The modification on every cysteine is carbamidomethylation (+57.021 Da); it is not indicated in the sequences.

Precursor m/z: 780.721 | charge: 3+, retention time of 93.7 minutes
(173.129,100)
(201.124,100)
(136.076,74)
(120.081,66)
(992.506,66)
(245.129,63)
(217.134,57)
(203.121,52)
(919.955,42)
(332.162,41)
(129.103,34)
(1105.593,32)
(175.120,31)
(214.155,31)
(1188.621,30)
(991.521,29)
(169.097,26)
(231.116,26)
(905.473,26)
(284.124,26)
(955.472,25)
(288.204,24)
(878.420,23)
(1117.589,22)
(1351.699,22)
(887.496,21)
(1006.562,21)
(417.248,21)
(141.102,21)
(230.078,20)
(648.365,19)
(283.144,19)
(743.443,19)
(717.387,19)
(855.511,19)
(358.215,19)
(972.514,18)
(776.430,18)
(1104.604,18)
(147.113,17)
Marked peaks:
- 175.120: y1
- 288.204: y2
- 417.248: y3
- 717.387: y6
- 887.496: y8
- 1117.589: y10
- 1188.621: y11
- 1351.699: y12
- 919.955: y17++
- 955.472: y18++
- 201.124: b2
- 332.162: b3
- 173.129: a2
- 141.102: int. AP-CO
- 169.097: int. AP
- 203.121: int. VM-CO
- 231.116: int. VM
- 284.124: int. PAD
- 120.081: Imm-F
- 136.076: Imm-Y
Peptide: TVMVAPADGFYATEGLGKDEIR (confident)
Modified residues: none
Elemental formula: C103H162N26O34S
Calculated monoisotopic mass: 2339.1467 Da
Stretches of unproven order: T1-V2, P6-F10, T13-E14, G15-L16, G17-D19

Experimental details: Recorded for this sample: organism: Clostridium kluyveri-dominated enrichment culture; material: cell pellet; medium: mineral medium. Cleavage enzyme: trypsin. Instrument used: Q Exactive. Fragmentation used: HCD.